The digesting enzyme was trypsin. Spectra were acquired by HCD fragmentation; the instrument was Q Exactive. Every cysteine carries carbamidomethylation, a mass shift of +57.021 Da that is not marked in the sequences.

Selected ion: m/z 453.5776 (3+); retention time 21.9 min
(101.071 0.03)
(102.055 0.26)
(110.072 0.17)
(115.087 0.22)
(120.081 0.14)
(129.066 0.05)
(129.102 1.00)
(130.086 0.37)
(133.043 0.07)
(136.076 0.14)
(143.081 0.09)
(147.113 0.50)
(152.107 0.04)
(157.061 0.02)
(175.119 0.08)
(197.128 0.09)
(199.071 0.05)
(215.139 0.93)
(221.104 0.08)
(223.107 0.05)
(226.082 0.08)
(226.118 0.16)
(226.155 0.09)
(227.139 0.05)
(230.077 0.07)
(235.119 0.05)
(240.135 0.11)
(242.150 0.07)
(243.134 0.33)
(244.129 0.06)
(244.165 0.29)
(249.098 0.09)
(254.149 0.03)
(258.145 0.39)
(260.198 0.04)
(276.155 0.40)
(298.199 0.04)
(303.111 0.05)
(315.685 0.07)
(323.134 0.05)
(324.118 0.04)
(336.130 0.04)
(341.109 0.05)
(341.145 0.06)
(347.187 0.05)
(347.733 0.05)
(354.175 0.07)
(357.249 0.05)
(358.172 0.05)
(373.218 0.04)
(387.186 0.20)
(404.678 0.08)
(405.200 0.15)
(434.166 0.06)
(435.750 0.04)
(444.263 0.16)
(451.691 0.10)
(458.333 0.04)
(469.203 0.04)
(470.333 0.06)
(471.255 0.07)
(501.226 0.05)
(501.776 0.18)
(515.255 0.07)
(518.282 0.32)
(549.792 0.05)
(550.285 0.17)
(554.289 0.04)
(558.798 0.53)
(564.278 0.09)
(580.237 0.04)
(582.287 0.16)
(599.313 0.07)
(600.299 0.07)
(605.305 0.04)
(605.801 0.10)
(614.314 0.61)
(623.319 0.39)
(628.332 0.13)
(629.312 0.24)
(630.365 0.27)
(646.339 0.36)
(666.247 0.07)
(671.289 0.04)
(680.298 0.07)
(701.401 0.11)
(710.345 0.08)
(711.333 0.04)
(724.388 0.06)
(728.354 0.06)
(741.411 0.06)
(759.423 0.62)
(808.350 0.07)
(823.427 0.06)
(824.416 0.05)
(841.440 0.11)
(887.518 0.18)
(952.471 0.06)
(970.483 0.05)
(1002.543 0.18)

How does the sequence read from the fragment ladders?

The precursor has m/z 453.5776 and charge 3+, which gives a neutral mass of 1357.711 Da.

y ions: C-terminus first, starting mass water plus a proton (19.018):
y1 147.113: +128.095 = K
y2 276.155: +129.042 = E
y3 405.200: +129.045 = E
y4 518.282: +113.082 = L/I
y5 646.339: +128.057 = Q
y6 759.423: +113.084 = L/I
y7 887.518: +128.095 = K
y8 1002.543: +115.025 = D
Taking the last y ion from MH+ leaves 356.18 = residues not identified by this step

b ladder, starting at 1.007 for a proton, read from the N-terminus:
b2 243.134: +242.127 = possibly E + L/I, or K + N (order not shown)
b 600.299: +357.165 = residues not identified by this step
b 841.440: +241.141 = possibly L/I + Q (order not shown)

Given the precursor mass, the b ion at 243.134 and the y ion at 1002.543 break bonds that are 114.05 apart: N

Combined: [gap 242.127]NDKLQLEEK. These steps give only the mass of each gap. I and L are not distinguished.

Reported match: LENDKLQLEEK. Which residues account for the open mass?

242.127: LE, 242.127 by calculation
Total: 1357.709 Da calculated, 1357.711 Da from the precursor.

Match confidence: firm, 99%
Peak assignments:
147.11	y1+
276.16	y2+
405.20	y3+
518.28	y4+
646.34	y5+
759.42	y6+
887.52	y7+
444.26	y7++
1002.54	y8+
501.78	y8++
558.80	y9++
623.32	y10++
243.13	b2+
600.30	b5+
841.44	b7+
129.10	y1-H2O+
130.09	y1-NH3+
258.15	y2-H2O+
387.19	y3-H2O+
628.33	y5-H2O+
629.31	y5-NH3+
741.41	y6-H2O+
435.75	y7-NH3++
549.79	y9-H2O++
550.29	y9-NH3++
614.31	y10-H2O++
582.29	b5-H2O+
823.43	b7-H2O+
824.42	b7-NH3+
215.14	a2+
230.08	int. ND
242.15	int. LQ
244.13	int. DK
358.17	int. NDK
471.26	int. NDKL
101.07	Q immonium
102.06	E immonium